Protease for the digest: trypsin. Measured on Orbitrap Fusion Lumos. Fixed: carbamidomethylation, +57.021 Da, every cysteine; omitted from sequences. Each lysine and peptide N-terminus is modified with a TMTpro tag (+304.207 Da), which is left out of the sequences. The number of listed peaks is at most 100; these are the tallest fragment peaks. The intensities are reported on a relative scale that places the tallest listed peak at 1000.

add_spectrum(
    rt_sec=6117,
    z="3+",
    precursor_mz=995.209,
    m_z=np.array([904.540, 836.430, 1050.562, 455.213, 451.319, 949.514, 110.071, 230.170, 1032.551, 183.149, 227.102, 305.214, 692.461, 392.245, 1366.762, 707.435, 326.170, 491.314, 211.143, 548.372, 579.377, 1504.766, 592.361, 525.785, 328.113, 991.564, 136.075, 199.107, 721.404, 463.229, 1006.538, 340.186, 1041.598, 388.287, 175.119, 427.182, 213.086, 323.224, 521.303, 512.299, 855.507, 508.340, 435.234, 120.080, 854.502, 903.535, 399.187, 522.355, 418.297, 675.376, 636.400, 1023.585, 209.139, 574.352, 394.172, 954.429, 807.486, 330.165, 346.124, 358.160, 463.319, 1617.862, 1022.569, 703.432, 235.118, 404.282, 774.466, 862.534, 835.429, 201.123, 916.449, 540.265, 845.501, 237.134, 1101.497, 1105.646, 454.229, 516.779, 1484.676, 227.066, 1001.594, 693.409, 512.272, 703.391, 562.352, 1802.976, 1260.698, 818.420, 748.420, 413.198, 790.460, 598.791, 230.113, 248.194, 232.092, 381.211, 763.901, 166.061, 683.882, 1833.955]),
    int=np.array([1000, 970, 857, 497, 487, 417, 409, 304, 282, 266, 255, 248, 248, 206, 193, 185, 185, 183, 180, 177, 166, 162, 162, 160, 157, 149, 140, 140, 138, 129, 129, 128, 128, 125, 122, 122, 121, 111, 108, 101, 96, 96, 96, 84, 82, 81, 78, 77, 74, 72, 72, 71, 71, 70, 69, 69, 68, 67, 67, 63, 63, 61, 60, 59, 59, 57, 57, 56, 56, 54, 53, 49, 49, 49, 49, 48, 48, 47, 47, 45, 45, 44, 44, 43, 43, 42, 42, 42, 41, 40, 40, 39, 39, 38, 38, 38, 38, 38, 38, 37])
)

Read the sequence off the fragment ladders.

The neutral mass of the precursor (m/z 995.209, 3+) is 2982.605 Da.

The y-ion series, read from the C-terminus, with a start of 19.018 (water plus a proton):
y1 451.319: +432.301 = K(+304.21)
y2 579.377: +128.058 = Q
y3 692.461: +113.084 = L/I
y4 807.486: +115.025 = D
y5 904.540: +97.054 = P
y6 1041.598: +137.058 = H
y? 1366.762: +325.164 = a gap of unknown composition
Taking the last y ion from MH+ leaves 1616.85 = a gap of unknown composition

The b ions, taken from the N-terminus, build up from a proton (1.007):
b1 392.245: +391.238 = S with the terminal +304.21
b2 491.314: +99.069 = V
b3 592.361: +101.047 = T
b4 721.404: +129.043 = E
b5 836.430: +115.026 = D
b6 949.514: +113.084 = L/I
b7 1050.562: +101.048 = T
b9 1260.698: +210.136 = a gap consistent with L/I + P
b11 1504.766: +244.068 = a gap consistent with D + E
b12 1617.862: +113.096 = L/I

Putting the steps together: SVTEDLT[210.136][244.068]L[325.164]HPDLQK. This is not a full sequence. Read L as L or I.

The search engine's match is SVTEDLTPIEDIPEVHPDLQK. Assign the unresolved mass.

210.136 Da is PI, whose residues add up to 210.137.
244.068 Da is ED, whose residues add up to 244.070.
325.164 Da is PEV, whose residues add up to 325.164.
Calculated mass 2982.605 Da; observed 2982.605 Da.

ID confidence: 99%
Fragment ions:
mz,ion
904.540,y5
836.430,b5
1050.562,b7
455.213,int PIED
451.319,y1
949.514,b6
110.071,H immonium
1032.551,b7-H2O
183.149,int PI-CO
227.102,int PE
305.214,whole tag
692.461,y3
392.245,b1
1366.762,y9
326.170,int DIP
491.314,b2
211.143,int PI
579.377,y2
1504.766,b11
592.361,b3
328.113,int TED-H2O
199.107,int TP
721.404,b4
463.229,int PEVH
340.186,int PIE
1041.598,y6
213.086,int PD
521.303,y6²⁺
512.299,y6-H2O²⁺
675.376,y9-NH3²⁺
1023.585,y6-H2O
209.139,int VH-CO
574.352,b3-H2O
807.486,y4
330.165,int VTE
346.124,int TED
358.160,int EDL
463.319,a2
1617.862,b12
1022.569,a7
235.118,int HP
201.123,int VT
237.134,int VH
454.229,int PDLQ
693.409,a4
703.391,b4-H2O
562.352,y2-NH3
1260.698,b9
818.420,b5-H2O
790.460,y4-NH3
683.882,y9²⁺